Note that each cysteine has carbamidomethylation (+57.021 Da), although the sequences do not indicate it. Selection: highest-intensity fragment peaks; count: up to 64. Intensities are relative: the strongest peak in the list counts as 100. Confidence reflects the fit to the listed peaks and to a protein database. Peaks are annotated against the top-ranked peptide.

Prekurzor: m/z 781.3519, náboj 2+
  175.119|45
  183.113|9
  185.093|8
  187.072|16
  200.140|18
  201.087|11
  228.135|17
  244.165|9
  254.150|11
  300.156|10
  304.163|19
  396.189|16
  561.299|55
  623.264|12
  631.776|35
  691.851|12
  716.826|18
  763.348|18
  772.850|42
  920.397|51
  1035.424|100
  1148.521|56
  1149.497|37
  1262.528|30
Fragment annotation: 175.119 is y1 | 187.072 is b2 | 200.140 is int(LN-CO) | 228.135 is int(LN) | 300.156 is b3 | 304.163 is y2 | 396.189 is b4-H2O | 561.299 is y4 | 623.264 is y10-NH3++ | 631.776 is y10++ | 716.826 is y12++ | 772.850 is prec-NH3++ | 920.397 is y7 | 1035.424 is y8 | 1148.521 is y9
Proposed peptides:
* EGLNLDDEDKEER: secure, 99%
Modified residues: none
Formula: C62H100N18O29
Monoisotopic mass: 1560.6904 Da
Intensity explained: 78%
Protein: Heat shock protein (THAPSDRAFT_268500, B8BY36)
Neutral mass: 1560.689 Da

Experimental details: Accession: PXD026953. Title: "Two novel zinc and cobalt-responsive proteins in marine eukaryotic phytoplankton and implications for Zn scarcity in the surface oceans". The sample: organism: Thalassiosira pseudonana; strain: CCMP1335; material: whole cells; treatment: cobalt added (no zinc); time: log phase; medium: EDTA-buffered trace metal seawater medium. Digestion: trypsin. Mass spectrometer used: Q Exactive.